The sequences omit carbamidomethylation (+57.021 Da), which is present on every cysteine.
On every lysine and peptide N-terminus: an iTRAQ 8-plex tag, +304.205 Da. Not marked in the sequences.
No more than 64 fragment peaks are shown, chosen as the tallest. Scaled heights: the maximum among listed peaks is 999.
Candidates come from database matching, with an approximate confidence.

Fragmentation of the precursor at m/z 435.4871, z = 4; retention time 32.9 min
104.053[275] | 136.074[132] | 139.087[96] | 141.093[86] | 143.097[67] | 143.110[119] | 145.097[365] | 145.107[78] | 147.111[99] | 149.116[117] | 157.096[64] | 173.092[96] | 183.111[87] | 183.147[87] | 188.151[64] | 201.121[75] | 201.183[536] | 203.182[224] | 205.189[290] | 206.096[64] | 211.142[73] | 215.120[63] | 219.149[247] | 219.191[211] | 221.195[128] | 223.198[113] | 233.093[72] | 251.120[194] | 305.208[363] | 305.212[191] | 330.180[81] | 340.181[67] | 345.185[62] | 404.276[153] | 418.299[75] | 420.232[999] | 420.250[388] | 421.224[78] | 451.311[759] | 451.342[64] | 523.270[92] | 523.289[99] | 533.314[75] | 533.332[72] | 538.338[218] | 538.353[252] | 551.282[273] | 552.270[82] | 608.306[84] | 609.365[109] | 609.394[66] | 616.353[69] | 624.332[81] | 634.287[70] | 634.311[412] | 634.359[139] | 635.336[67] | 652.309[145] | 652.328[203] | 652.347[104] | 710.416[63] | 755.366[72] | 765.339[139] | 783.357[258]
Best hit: DMTMFVTASK
Estimated probability: 99%
Could also be: none
Monoisotopic mass: 1737.9255 Da
Error: -3.6 ppm
Intensity explained: 36%
Cleavages seen: 7 of 9
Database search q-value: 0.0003
Protein: Eukaryotic translation initiation factor 3 subunit I (EIF3I, A0ABI8ALP4)
Species: Felis catus
Ion assignments:
104.053[275] [immonium M] | 136.074[132] [none] | 139.087[96] [none] | 141.093[86] [none] | 143.097[67] [none] | 143.110[119] [none] | 145.097[365] [none] | 145.107[78] [none] | 147.111[99] [none] | 149.116[117] [none] | 157.096[64] [none] | 173.092[96] [none] | 183.111[87] [none] | 183.147[87] [none] | 188.151[64] [none] | 201.121[75] [none] | 201.183[536] [none] | 203.182[224] [none] | 205.189[290] [none] | 206.096[64] [none] | 211.142[73] [none] | 215.120[63] [none] | 219.149[247] [none] | 219.191[211] [none] | 221.195[128] [none] | 223.198[113] [none] | 233.093[72] [none] | 251.120[194] [none] | 305.208[363] [none] | 305.212[191] [whole tag] | 330.180[81] [none] | 340.181[67] [none] | 345.185[62] [none] | 404.276[153] [none] | 418.299[75] [none] | 420.232[999] [b1] | 420.250[388] [none] | 421.224[78] [none] | 451.311[759] [y1] | 451.342[64] [none] | 523.270[92] [none] | 523.289[99] [a2] | 533.314[75] [none] | 533.332[72] [none] | 538.338[218] [none] | 538.353[252] [y2] | 551.282[273] [b2] | 552.270[82] [none] | 608.306[84] [none] | 609.365[109] [none] | 609.394[66] [y3] | 616.353[69] [none] | 624.332[81] [a3] | 634.287[70] [none] | 634.311[412] [b3-18] | 634.359[139] [none] | 635.336[67] [none] | 652.309[145] [none] | 652.328[203] [b3] | 652.347[104] [none] | 710.416[63] [none] | 755.366[72] [none] | 765.339[139] [none] | 783.357[258] [b4]

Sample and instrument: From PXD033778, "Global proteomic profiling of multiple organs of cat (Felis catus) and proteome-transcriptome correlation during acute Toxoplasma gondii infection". The sample was prepared from Felis catus. Conditions of this sample: time: 7 days post-infection. The proteins were cleaved with trypsin. Tandem mass spectra were obtained on TripleTOF 5600.